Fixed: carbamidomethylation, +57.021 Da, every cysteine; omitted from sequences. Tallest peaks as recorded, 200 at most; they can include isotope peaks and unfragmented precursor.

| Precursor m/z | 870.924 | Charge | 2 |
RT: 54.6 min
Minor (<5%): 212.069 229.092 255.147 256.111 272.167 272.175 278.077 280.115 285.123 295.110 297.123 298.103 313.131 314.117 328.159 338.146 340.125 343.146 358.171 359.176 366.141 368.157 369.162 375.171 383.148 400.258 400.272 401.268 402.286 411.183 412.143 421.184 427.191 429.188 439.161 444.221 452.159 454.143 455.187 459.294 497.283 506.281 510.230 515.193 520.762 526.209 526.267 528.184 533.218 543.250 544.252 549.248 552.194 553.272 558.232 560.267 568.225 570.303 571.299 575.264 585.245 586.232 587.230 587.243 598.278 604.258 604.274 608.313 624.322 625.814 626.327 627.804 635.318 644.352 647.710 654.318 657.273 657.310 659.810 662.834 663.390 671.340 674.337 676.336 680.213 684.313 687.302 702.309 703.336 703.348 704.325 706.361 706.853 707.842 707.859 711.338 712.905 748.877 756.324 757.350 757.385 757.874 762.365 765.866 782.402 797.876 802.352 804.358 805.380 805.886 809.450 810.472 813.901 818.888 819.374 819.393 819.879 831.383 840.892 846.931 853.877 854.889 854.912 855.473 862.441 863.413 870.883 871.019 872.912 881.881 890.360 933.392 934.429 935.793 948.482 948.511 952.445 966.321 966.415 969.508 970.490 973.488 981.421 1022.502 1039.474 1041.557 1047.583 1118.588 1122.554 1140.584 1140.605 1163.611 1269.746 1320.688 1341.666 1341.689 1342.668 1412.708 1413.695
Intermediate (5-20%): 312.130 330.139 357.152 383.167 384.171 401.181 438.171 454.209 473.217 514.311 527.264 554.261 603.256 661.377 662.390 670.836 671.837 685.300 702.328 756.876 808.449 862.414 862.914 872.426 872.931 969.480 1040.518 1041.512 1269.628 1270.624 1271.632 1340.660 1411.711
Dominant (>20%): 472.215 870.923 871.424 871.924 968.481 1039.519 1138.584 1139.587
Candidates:
- NNTAAMVACFFNKPR (prob. 99%)
Monoisotopic mass: 1739.8236 Da | Share of listed intensity explained: 71% | Backbone bonds with an ion: 13 of 14 | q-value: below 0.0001 | Residues the ladder does not order: P14-R15
Ions assigned:
mz,ion
212.069,b2-NH3
229.092,b2
255.147,y2-NH3
272.175,y2
312.130,b3-H2O
313.131,b3-H2O 13C
330.139,b3
358.171,NTAA internal
375.171,TAAM internal
383.167,b4-H2O
384.171,b4-H2O 13C
400.272,y3
401.181,b4
444.221,a5
454.209,b5-H2O
455.187,b5-NH3
472.215,b5
473.217,b5 13C
497.283,y4-NH3
514.311,y4
575.264,a6
585.245,b6-H2O
586.232,b6-NH3
603.256,b6
604.258,b6 13C
635.318,y10^2
644.352,y5-NH3
661.377,y5
670.836,y11^2
671.340,y11^2 13C
671.837,y11^2 13C2
684.313,b7-H2O
685.300,b7-NH3
702.328,b7
703.336,b7 13C
706.361,y12^2
756.324,b8-NH3
756.876,y13^2
805.380,y14-NH3^2
805.886,y14-NH3^2 13C
808.449,y6
809.450,y6 13C
813.901,y14^2
862.414,prec-NH3^2
862.914,prec-NH3^2 13C
863.413,prec-NH3^2 13C2
870.923,prec^2
871.424,prec^2 13C
871.924,prec^2 13C2
872.426,prec^2 13C3
933.392,b9
968.481,y7
969.480,y7 13C
970.490,y7 13C2
1022.502,y8-NH3
1039.519,y8
1040.518,y8 13C
1138.584,y9
1139.587,y9 13C
1140.584,y9 13C2
1269.628,y10
1270.624,y10 13C
1271.632,y10 13C2
1340.660,y11
1341.666,y11 13C
1342.668,y11 13C2
1411.711,y12
1412.708,y12 13C

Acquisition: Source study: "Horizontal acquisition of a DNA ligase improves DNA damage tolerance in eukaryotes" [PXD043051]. Sample from Adineta vaga. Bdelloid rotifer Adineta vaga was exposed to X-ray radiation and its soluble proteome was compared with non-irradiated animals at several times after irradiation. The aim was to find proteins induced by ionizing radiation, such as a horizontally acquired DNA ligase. Recorded for this sample: material: whole animal soluble protein extract. The protease used was trypsin. Data were collected on timsTOF Pro.